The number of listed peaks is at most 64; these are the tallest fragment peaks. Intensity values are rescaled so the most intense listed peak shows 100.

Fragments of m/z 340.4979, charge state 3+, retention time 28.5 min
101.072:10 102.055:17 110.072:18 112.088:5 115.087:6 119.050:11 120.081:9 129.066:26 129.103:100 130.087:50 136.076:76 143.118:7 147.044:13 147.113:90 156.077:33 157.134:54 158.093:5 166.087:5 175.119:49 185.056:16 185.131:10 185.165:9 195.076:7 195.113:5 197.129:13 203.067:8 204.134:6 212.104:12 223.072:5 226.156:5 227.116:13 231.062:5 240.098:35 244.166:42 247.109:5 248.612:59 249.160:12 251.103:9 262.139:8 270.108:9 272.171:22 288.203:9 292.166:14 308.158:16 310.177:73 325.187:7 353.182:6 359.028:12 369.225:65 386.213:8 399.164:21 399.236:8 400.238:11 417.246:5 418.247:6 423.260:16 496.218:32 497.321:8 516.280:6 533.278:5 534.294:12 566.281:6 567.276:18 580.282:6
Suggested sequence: DDEYKPPR, 99%
Formula: C44H66N12O16 | Precursor mass error: -0.1 ppm | Explained intensity: 22% | Bonds covered: 5 of 7 | Protein: Zinc transporter 7 (SLC30A7, Q5MNV6) | Location: 8-15 | Species: Gallus gallus | Neutral mass: 1018.472 Da
Annotated peaks: 175.119 -> y1 | 272.171 -> y2 | 369.225 -> y3 | 497.321 -> y4 | 249.160 -> y4^2 | 231.062 -> b2 | 158.093 -> y1-NH3 | 386.213 -> y6-H2O^2 | 203.067 -> a2 | 102.055 -> Imm-E | 112.088 -> Imm-R-NH3 | 136.076 -> Imm-Y

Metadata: Conditions of this sample: organism: Gallus gallus; fraction: high-pH fraction 7. Proteolytic enzyme: trypsin. The peptide ions were fragmented by HCD; the mass spectrometer was Q Exactive.